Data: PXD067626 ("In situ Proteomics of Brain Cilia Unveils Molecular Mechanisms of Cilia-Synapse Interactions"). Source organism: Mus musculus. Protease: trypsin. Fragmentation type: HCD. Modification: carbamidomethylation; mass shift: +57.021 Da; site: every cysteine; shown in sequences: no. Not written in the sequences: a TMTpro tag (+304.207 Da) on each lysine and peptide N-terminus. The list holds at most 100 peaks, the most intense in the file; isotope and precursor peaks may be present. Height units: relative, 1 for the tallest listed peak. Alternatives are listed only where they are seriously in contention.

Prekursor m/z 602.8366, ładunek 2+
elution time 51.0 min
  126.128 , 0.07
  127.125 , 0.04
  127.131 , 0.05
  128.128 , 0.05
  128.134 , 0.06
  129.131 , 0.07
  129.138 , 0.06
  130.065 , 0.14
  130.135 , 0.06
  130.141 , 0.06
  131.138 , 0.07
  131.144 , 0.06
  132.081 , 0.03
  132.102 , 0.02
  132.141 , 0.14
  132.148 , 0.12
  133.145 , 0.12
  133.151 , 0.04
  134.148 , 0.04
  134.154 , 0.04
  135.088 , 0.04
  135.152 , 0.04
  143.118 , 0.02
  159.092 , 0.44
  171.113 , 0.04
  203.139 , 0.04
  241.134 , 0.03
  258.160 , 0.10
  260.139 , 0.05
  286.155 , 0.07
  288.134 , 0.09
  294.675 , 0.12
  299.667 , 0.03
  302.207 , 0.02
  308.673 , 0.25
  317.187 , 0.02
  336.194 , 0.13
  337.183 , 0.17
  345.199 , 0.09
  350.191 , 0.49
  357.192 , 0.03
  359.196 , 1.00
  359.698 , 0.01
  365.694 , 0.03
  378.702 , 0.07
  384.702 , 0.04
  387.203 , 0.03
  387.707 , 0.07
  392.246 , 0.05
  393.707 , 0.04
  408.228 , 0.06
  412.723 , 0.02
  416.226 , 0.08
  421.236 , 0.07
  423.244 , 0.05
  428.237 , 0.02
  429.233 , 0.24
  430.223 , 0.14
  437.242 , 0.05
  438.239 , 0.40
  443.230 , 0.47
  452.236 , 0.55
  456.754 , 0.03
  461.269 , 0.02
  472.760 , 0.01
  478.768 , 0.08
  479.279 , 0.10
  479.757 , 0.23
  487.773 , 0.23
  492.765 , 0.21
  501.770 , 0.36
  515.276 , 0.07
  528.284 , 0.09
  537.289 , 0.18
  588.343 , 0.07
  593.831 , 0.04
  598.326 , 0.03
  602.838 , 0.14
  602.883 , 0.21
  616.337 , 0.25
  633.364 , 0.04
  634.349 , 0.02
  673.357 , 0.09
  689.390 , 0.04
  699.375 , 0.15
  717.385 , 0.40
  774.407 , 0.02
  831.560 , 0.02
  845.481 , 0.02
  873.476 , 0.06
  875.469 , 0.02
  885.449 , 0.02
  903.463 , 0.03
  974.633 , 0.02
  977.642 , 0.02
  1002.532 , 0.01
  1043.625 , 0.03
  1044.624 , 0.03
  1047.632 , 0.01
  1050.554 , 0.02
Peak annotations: 203.139 is y2, 302.207 is y3, 392.246 is b1, 479.279 is b2, 616.337 is b3, 717.385 is b4, 359.196 is b4++, 903.463 is b5, 452.236 is b5++, 1002.532 is b6, 501.770 is b6++, 537.289 is b7++, 461.269 is b2-H2O, 598.326 is b3-H2O, 699.375 is b4-H2O, 350.191 is b4-H2O++, 885.449 is b5-H2O, 443.230 is b5-H2O++, 492.765 is b6-H2O++, 528.284 is b7-H2O++, 588.343 is a3, 689.390 is a4, 875.469 is a5, 593.831 is parent-H2O++, 602.838 is parent++, 143.118 is int. VA-CO, 171.113 is int. VA, 258.160 is int. WV-CO, 260.139 is int. TW-CO, 286.155 is int. WV, 288.134 is int. TW, 357.192 is int. WVA, 387.203 is int. TWV, 159.092 is imm(W), 126.128 is tag reporter, 127.125 is tag reporter, 127.131 is tag reporter, 128.128 is tag reporter, 128.134 is tag reporter, 129.131 is tag reporter, 129.138 is tag reporter, 130.135 is tag reporter, 130.141 is tag reporter, 131.138 is tag reporter, 131.144 is tag reporter, 132.141 is tag reporter, 132.148 is tag reporter, 133.145 is tag reporter, 133.151 is tag reporter, 134.148 is tag reporter, 134.154 is tag reporter, 135.152 is tag reporter, 359.698 is b4++ iso1
Top hit: SSHTWVAL, probability 99%
PTMs: only the fixed ones | Elemental formula: C49[13C]7H86N12[15N]2O15 | Calculated monoisotopic mass: 1203.6573 Da | Precursor error: +1.1 ppm | Matched intensity: 65% | Bonds covered: 7 of 7 | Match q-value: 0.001 | Protein match: Sodium/potassium-transporting ATPase subunit alpha-3 (Atp1a3, Q6PIC6) | Organism: Mus musculus | Measured neutral mass: 1203.659 Da | Order not fixed by the main ion series: none